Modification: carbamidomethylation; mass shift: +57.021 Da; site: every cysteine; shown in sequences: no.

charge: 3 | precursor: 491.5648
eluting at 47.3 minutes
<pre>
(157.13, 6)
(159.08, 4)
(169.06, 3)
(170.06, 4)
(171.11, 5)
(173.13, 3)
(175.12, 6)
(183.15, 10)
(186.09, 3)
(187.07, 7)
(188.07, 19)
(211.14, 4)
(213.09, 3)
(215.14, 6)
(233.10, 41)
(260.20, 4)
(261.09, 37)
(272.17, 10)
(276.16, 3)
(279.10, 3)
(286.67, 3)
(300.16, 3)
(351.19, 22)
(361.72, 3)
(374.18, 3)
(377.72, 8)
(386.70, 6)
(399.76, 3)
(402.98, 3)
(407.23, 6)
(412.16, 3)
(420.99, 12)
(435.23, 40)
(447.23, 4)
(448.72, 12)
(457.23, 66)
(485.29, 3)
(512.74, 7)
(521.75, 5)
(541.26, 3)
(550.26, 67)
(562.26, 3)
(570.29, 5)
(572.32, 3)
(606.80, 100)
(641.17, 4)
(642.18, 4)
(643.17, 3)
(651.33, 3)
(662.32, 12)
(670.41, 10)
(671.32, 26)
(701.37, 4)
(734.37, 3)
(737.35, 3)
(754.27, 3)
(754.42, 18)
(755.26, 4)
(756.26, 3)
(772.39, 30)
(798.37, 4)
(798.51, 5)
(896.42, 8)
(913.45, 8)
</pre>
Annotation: 175.12 is y1 +R | 272.17 is y2 +P | 485.29 is y4 +GR | 572.32 is y5 +S | 286.67 is y5^2+ | 701.37 is y6 +E | 351.19 is y6^2+ | 913.45 is y8 +PD | 457.23 is y8^2+ | 521.75 is y9^2+ +E | 550.26 is y10^2+ +G | 606.80 is y11^2+ +L | 671.32 is y12^2+ +E | 261.09 is b2 +ME | 374.18 is b3 +L | 896.42 is y8-17 | 448.72 is y8-17^2+ | 512.74 is y9-18^2+ | 662.32 is y12-18^2+ | 233.10 is a2 | 159.08 is int(GE-28) | 169.06 is int(GE-18) | 171.11 is int(LG) | 187.07 is int(GE) | 213.09 is int(PD) | 300.16 is int(ELG)
Putative peptide: MELGEPDESGRPR, probability 99%
Formula: C59H97N19O23S
Matched intensity: 64%
Backbone bonds with an ion: 10 of 12

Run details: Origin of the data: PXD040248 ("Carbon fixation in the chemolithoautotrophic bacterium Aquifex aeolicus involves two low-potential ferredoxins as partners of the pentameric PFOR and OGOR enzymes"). Taxon: Aquifex aeolicus. Sample conditions: strain: VF5; material: cells; medium: SME mineral medium with thiosulfate under H2/CO2; time: late exponential phase; extract: total protein extract (5% SDS), S-Trap digestion. Proteins were proteolysed with trypsin. Instrument used: Q Exactive. Fragmentation used: HCD.